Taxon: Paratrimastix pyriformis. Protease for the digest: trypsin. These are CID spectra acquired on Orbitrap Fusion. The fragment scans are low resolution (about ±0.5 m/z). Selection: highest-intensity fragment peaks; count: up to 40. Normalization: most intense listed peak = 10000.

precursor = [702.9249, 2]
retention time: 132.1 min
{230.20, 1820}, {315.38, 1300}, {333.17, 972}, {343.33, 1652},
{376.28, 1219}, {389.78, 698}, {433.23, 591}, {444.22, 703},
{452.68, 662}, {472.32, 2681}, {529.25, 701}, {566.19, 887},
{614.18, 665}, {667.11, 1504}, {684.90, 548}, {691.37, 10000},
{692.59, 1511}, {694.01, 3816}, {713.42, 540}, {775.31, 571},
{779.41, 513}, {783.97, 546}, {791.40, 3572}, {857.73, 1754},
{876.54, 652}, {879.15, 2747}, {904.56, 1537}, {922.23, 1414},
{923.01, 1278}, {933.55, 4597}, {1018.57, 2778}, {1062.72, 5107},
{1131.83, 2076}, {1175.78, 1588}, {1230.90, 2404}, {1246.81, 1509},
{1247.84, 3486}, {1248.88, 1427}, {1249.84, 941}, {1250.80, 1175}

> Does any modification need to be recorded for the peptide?
Yes, the peptide has a TMT 6/10/11-plex tag on the N-terminus.

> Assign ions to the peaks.
315.38	a1
343.33	b1
444.22	a2
472.32	b2
529.25	b3
694.01	prec-18^2
713.42	y6
791.40	b5
876.54	y7
904.56	b6
933.55	y8
1018.57	b7
1062.72	y9
1131.83	b8
1230.90	b9

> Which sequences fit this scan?
(+229.16)-IEGYVLNLVR
Estimated confidence: confident, 99%
Not ruled out: none found

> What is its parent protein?
DUF4200 domain-containing protein (PAPYR_8424, A0ABQ8UC75), residues 486 to 495.

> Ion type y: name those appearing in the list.
y6, y7, y8 and y9.

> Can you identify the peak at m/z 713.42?
The signal at m/z 713.42 is annotated y6: the last 6 residues (VLNLVR), charge 1+.